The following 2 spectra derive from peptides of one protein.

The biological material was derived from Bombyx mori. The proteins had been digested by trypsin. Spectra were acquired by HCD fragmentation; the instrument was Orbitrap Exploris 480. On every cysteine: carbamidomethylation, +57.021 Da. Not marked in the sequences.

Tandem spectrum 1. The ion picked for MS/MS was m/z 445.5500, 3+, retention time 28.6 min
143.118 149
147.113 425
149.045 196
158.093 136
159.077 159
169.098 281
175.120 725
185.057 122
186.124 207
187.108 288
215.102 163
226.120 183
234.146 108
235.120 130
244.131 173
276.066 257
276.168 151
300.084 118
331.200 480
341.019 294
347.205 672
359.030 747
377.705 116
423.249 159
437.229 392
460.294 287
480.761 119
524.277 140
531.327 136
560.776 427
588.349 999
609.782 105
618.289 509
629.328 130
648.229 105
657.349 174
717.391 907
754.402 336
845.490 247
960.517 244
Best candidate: VDCDKEGAIATR (confidence 99%)
Fragment matches:
143.118 149 ?
147.113 425 ?
149.045 196 ?
158.093 136 y1-NH3
159.077 159 ?
169.098 281 ?
175.120 725 y1
185.057 122 ?
186.124 207 ?
187.108 288 a2
215.102 163 b2
226.120 183 ?
234.146 108 ?
235.120 130 ?
244.131 173 int(DK)
276.066 257 int(DC)
276.168 151 y2
300.084 118 ?
331.200 480 ?
341.019 294 ?
347.205 672 y3
359.030 747 ?
377.705 116 ?
423.249 159 y8 2+
437.229 392 ?
460.294 287 y4
480.761 119 y9 2+
524.277 140 ?
531.327 136 y5
560.776 427 y10 2+
588.349 999 y6
609.782 105 y11-NH3 2+
618.289 509 y11 2+
629.328 130 ?
648.229 105 ?
657.349 174 ?
717.391 907 y7
754.402 336 ?
845.490 247 y8
960.517 244 y9

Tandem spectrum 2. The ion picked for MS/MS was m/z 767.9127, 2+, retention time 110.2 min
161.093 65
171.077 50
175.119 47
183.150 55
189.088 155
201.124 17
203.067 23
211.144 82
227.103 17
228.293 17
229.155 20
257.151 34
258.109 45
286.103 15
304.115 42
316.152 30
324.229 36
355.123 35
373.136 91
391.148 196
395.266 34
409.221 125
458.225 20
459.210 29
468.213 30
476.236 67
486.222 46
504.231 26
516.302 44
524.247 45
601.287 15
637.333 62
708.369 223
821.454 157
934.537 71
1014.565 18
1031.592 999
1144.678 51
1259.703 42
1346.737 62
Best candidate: STSDLPLIAIDSFR (confidence 99%)
Fragment matches:
161.093 65 a2
171.077 50 b2-H2O
175.119 47 y1
183.150 55 int(LP-CO)
189.088 155 b2
201.124 17 ?
203.067 23 int(SD)
211.144 82 int(LP)
227.103 17 ?
228.293 17 ?
229.155 20 ?
257.151 34 ?
258.109 45 b3-H2O
286.103 15 int(TSD-H2O)
304.115 42 int(TSD)
316.152 30 int(SDL)
324.229 36 int(LPL)
355.123 35 ?
373.136 91 b4-H2O
391.148 196 b4
395.266 34 int(PLIA)
409.221 125 y3
458.225 20 ?
459.210 29 ?
468.213 30 ?
476.236 67 a5
486.222 46 b5-H2O
504.231 26 b5
516.302 44 y9 2+
524.247 45 y4
601.287 15 b6
637.333 62 y5
708.369 223 y6
821.454 157 y7
934.537 71 y8
1014.565 18 y9-NH3
1031.592 999 y9
1144.678 51 y10
1259.703 42 y11
1346.737 62 y12

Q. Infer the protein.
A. Thioredoxin domain-containing protein (A0A8R2AG19).

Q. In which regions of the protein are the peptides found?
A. VDCDKEGAIATR (95-106), STSDLPLIAIDSFR (322-335).

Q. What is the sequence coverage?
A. 26 of its 410 residues (6%).